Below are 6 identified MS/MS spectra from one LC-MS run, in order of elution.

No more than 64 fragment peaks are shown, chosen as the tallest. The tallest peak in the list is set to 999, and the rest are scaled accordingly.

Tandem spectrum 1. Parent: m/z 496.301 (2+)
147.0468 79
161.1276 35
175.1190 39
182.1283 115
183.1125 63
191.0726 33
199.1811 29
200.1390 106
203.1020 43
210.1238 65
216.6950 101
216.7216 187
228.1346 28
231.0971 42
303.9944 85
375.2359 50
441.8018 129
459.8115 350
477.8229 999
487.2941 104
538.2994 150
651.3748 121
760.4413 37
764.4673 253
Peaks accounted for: y1+ 175.1190, y3+ 375.2359, y4+ 538.2994, y6+ 764.4673, b2+ 228.1346, b2-H2O+ 210.1238, a2+ 200.1390, precursor-H2O++ 487.2941
Candidate sequences:
1. QVLLYSIR (near certain, 99%)
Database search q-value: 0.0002
Observed mass: 990.587 Da
Residues whose order the peaks leave open: Q1-V2, S6-I7

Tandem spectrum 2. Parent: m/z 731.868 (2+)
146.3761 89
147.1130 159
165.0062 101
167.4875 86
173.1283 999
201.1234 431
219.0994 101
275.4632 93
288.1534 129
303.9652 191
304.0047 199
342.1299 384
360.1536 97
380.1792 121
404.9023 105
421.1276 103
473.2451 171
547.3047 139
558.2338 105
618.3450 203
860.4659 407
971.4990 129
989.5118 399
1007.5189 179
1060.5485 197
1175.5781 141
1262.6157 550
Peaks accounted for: y1+ 147.1130, y5+ 547.3047, y6+ 618.3450, y8+ 860.4659, y9+ 989.5118, y10+ 1060.5485, y11+ 1175.5781, y12+ 1262.6157, b2+ 201.1234, b3+ 288.1534, y9-H2O+ 971.4990, a2+ 173.1283
Candidate sequences:
1. SLSDAEELADLATK (near certain, 99%)
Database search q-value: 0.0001
Observed mass: 1461.721 Da
Residues whose order the peaks leave open: S1-L2, E7-L8, D10-T13

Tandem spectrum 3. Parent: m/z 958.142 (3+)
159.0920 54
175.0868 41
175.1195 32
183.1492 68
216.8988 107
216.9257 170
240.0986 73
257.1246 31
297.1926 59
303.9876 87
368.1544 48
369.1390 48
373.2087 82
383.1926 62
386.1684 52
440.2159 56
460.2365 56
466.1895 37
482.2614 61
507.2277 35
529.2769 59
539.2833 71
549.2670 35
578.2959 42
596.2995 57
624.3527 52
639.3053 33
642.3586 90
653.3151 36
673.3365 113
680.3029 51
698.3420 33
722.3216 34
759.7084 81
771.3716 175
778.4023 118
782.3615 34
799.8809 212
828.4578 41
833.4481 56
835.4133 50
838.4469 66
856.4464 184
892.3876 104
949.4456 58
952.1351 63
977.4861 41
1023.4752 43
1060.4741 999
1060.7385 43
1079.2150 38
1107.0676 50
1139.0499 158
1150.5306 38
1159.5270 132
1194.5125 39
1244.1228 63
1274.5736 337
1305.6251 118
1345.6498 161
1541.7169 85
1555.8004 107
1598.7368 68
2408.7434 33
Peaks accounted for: y1+ 175.1195, y6+ 698.3420, y7+ 835.4133, y11+ 1345.6498, y11++ 673.3365, y13+ 1555.8004, y13++ 778.4023, y19++ 1139.0499, y21++ 1244.1228, b2+ 257.1246, b3+ 386.1684, b5+ 596.2995, b2-NH3+ 240.0986, b3-H2O+ 368.1544, b3-NH3+ 369.1390, b4-NH3+ 466.1895, b5-H2O+ 578.2959, precursor-H2O+++ 952.1351, int PYM[+15.9949]V 507.2277, int PYM[+15.9949]VSQ 722.3216, W immonium 159.0920
Candidate sequences:
1. QQEPLPYM[+15.9949]VSQPLPWQVHSVSYSR (very likely, 90%)
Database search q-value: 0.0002
Observed mass: 2871.404 Da
Residues whose order the peaks leave open: P4-L5, P6-Q11, P12-L13, P14-V17, S19-S23

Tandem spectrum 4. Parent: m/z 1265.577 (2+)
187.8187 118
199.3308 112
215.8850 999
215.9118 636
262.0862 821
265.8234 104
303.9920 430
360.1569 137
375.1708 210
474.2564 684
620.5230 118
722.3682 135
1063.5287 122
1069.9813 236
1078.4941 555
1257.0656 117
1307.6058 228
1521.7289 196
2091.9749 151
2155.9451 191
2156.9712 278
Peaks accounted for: y4+ 474.2564, y6+ 722.3682, y9+ 1063.5287, y11+ 1307.6058, y13+ 1521.7289, y18+ 2155.9451, y18++ 1078.4941, b2+ 262.0862, b3+ 375.1708, y18-CH4SO+ 2091.9749, y18-NH3++ 1069.9813, precursor-NH3++ 1257.0656, int PFD 360.1569
Candidate sequences:
1. NM[+15.9949]IPFDQM[+15.9949]TIEDLNNTFPETK (very likely, 90%)
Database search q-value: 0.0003
Observed mass: 2529.139 Da
Residues whose order the peaks leave open: N1-M2, P4-M8, T9-I10, E11-D12, L13-N15, T16-F17, P18-K21

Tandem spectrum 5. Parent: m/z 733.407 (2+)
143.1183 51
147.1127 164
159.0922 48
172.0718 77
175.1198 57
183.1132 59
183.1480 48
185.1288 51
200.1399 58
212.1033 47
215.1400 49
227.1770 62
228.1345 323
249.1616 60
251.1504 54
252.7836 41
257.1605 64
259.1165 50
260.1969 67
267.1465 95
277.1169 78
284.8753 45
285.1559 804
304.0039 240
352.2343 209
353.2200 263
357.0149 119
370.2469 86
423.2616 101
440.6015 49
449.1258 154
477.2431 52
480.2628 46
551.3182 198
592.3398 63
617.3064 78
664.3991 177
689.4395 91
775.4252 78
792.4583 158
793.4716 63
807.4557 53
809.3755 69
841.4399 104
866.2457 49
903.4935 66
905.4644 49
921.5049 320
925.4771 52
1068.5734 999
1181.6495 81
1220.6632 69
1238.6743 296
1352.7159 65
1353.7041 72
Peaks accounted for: y1+ 147.1127, y2+ 260.1969, y3+ 423.2616, y5+ 551.3182, y6+ 664.3991, y7+ 792.4583, y8+ 921.5049, y9+ 1068.5734, y10+ 1181.6495, y11+ 1238.6743, y12+ 1352.7159, b2+ 228.1345, b3+ 285.1559, y7-NH3+ 775.4252, y8-H2O+ 903.4935, y11-H2O+ 1220.6632, b3-H2O+ 267.1465, a2+ 200.1399, a3+ 257.1605, int NG 172.0718, int FE 277.1169
Candidate sequences:
1. INGIFEQLGAYIK (near certain, 99%)
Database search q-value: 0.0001
Observed mass: 1464.799 Da
Residues whose order the peaks leave open: G9-A10

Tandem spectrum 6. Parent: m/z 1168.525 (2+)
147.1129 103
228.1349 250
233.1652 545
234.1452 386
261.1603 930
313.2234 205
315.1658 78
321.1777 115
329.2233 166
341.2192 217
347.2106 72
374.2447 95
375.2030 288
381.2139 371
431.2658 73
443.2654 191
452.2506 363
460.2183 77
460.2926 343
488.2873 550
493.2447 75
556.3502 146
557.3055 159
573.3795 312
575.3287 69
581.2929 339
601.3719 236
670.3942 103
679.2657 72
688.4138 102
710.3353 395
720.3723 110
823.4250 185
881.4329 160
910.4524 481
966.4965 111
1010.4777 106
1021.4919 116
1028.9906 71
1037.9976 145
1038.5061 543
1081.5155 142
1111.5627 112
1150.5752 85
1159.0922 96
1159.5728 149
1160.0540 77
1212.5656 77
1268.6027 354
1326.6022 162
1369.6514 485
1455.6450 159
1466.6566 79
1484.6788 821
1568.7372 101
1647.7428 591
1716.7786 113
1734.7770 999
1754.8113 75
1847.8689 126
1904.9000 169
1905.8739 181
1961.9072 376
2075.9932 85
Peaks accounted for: y1+ 147.1129, y2+ 234.1452, y3+ 321.1777, y8+ 881.4329, y9+ 1010.4777, y10+ 1081.5155, y11+ 1212.5656, y12+ 1326.6022, y13+ 1455.6450, y14+ 1568.7372, y16+ 1754.8113, b6-H2O+ 679.2657
Candidate sequences:
1. EFTGFDALENMAEGDQFLSSK (very likely, 90%)
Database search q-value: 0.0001
Observed mass: 2335.035 Da
Residues whose order the peaks leave open: E1-F5, D6-A7, G14-L18

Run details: Source species: Danio rerio. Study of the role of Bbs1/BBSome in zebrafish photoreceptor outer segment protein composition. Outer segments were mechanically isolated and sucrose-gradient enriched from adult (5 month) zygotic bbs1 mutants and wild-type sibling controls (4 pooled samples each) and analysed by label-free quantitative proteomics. The proteins underwent trypsin digestion. Tandem mass spectra were obtained on Q Exactive HF by means of HCD fragmentation.